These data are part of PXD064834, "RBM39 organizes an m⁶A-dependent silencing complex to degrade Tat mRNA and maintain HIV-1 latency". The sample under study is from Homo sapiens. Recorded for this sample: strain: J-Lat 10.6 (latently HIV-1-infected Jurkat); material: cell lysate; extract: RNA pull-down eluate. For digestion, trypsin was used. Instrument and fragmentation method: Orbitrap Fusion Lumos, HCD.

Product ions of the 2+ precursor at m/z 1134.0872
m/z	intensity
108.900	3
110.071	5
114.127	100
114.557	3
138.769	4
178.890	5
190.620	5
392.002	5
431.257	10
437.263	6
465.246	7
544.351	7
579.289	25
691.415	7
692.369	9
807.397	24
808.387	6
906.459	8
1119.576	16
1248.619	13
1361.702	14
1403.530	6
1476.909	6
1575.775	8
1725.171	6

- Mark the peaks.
  110.071 imm H
114.127 a1
431.257 y4
465.246 b4
544.351 y5
579.289 b5
691.415 y6
692.369 b6
807.397 b7
906.459 b8
1119.576 y10
1248.619 y11
1361.702 y12
1575.775 y14

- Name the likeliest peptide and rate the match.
  (me2)-LGEHNIDVLEGNEQFINAAK(me2)
Conf.: fairly high
Other contenders: none

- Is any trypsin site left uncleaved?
  None present.

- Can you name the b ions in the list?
  b4, b5, b6, b7 and b8.